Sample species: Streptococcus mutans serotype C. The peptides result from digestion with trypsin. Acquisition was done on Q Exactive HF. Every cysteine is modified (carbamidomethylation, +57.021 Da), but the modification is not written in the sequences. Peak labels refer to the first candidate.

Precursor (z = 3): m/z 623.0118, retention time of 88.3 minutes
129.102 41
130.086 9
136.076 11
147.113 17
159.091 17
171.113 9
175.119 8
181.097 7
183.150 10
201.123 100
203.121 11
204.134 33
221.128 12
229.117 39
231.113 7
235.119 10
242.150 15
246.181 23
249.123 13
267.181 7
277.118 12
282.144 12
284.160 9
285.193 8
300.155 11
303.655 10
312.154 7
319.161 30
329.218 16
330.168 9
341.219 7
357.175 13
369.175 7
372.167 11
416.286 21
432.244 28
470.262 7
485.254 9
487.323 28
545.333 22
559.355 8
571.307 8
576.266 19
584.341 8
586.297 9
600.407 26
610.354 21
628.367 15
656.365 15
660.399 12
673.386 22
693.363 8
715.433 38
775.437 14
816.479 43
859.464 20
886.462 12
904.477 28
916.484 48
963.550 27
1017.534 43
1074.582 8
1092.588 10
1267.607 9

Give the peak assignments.
147.113: y1 +K
246.181: y2 +V
416.286: y4 +GI
487.323: y5 +A
600.407: y6 +I
715.433: y7 +D
816.479: y8 +T
963.550: y9 +F
1092.588: y10 +E
329.218: b3 +KTV
628.367: b6 +PTT
775.437: b7 +F
904.477: b8 +E
1267.607: b11 +FTD
129.102: y1-18
130.086: y1-17
1074.582: y10-18
610.354: b6-18
886.462: b8-18
242.150: int IAG
282.144: int PTT-18
300.155: int PTT
312.154: int TDI-18
330.168: int TDI
341.219: int AGIV
357.175: int DIAG
576.266: int PTTFE

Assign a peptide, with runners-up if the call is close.
KTVPTTFEFTDIAGIVK
Assignment confidence: 0.99

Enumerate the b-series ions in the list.
b3, b6, b7, b8 and b11.

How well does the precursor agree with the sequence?
The calculated m/z is 623.0119, so the error is -0.2 ppm.

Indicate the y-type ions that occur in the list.
y1, y2, y4, y5, y6, y7, y8, y9 and y10.